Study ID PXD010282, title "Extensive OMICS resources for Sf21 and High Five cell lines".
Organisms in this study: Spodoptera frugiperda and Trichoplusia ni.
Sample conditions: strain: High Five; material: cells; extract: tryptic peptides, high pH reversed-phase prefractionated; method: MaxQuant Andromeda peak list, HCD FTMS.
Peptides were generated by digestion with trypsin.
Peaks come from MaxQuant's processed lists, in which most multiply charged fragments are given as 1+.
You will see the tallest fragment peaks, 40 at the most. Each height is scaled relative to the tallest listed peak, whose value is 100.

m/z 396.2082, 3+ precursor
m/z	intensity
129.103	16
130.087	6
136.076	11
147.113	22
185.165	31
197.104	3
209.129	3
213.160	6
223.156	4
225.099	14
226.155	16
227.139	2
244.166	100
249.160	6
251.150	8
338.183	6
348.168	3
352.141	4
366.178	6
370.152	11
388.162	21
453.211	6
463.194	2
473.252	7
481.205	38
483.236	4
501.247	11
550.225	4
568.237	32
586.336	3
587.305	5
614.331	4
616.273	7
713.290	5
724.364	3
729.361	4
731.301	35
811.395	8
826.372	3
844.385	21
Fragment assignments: {"147.113": "y1 +K", "244.166": "y2 +P", "587.305": "y5 +LDD", "724.364": "y6 +H", "811.395": "y7 +S", "213.160": "b2 +VL", "129.103": "y1-H2O", "130.087": "y1-NH3", "226.155": "y2-H2O", "227.139": "y2-NH3", "185.165": "a2", "338.183": "internal SHL", "366.178": "internal HLD", "370.152": "internal YSH-H2O", "388.162": "internal YSH", "453.211": "internal SHLD", "481.205": "internal HLDD", "501.247": "internal LYSH", "136.076": "imm. Y"}
ID: VLYSHLDDPK
Estimated confidence: very strong, 99%
PTMs: none; Formula: C54H83N13O17; Theoretical neutral mass: 1185.6030 Da; Error: -0.2 ppm; Matched intensity: 65%; Backbone bonds with an ion: 6 of 9; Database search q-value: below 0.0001; Observed mass: 1185.603 Da